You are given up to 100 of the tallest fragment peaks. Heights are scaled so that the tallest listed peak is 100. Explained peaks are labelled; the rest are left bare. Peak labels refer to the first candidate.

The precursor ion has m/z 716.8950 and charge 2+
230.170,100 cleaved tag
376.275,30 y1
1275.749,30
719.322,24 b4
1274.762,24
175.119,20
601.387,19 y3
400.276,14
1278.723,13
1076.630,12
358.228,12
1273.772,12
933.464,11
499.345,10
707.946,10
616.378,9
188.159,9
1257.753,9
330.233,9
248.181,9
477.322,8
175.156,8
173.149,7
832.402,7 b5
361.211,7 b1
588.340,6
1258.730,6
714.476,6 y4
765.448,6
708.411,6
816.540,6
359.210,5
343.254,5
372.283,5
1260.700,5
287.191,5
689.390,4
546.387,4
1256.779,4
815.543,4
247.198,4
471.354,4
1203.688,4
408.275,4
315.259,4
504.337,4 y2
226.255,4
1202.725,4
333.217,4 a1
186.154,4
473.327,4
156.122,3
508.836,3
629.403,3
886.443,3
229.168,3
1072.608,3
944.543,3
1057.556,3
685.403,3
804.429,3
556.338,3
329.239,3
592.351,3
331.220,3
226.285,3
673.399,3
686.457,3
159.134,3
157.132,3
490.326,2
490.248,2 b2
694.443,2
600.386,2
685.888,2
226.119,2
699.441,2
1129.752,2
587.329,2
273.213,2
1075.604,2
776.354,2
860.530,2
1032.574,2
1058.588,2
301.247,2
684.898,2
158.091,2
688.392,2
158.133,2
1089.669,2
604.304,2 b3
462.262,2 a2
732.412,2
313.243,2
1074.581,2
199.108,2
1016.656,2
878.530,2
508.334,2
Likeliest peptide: (tmt)-MENDLPQK(tmt)
P(correct): 99%
Could also be: n/a
Molecular formula: C56[13C]8H107N13[15N]2O19S
Calculated mass: 1431.7797 Da
Explained intensity: 31%
From protein: Lymphocyte function-associated antigen 3 (CD58, P19256)
Protein positions: 177-184
Species: Homo sapiens
Observed mass: 1431.775 Da
Residues whose order the peaks leave open: none

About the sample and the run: In terms of species, the sample is from Homo sapiens. Conditions of this sample: strain: SaOS-2; material: osteosarcoma cells; tmt mix: MST4 overexpression and empty vector control, three replicates each. The peptides result from digestion with trypsin. Acquisition: HCD on Orbitrap Fusion.